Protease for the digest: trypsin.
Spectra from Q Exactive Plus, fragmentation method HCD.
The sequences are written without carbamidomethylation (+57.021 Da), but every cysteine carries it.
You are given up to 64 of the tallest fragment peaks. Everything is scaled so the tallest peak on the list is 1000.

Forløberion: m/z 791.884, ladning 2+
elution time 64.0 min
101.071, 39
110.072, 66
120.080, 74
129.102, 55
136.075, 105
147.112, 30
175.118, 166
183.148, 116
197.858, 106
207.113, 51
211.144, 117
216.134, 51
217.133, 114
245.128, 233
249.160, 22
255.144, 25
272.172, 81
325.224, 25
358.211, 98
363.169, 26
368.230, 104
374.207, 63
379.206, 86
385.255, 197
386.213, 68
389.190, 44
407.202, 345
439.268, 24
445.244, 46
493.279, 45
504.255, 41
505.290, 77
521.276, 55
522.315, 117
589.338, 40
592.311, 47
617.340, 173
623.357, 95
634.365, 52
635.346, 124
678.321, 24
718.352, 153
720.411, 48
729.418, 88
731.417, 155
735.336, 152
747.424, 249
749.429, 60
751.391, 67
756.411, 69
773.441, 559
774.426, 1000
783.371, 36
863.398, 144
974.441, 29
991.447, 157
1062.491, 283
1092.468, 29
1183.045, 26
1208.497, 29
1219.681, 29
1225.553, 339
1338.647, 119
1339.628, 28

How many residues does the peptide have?
Number of residues: 13.

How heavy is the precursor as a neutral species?
First m/z − 1.00728, then × 2: 1581.753 Da.

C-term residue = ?
That is arginine (R).

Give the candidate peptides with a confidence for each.
FPIYAQQGYENPR - high, 99%

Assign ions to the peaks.
1225.553 y10+
1062.491 y9+
245.128 b2+
175.118 y1+
991.447 y8+
718.352 y12++
735.336 y6+
863.398 y7+
1338.647 y11+
217.133 a2+
136.075 imm. Y
358.211 b3+
272.172 y2+
120.080 imm. F
386.213 y3+
374.207 int PIY
521.276 b4+
592.311 b5+
445.244 int PIYA
493.279 a4+
101.071 imm. Q
783.371 p-NH3++
255.144 y2-NH3+
678.321 y5+

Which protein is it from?
Cytochrome f (petA, P06246), residues 36 to 48.

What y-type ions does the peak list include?
y1, y2, y3, y5, y6, y7, y8, y9, y10, y11 and y12.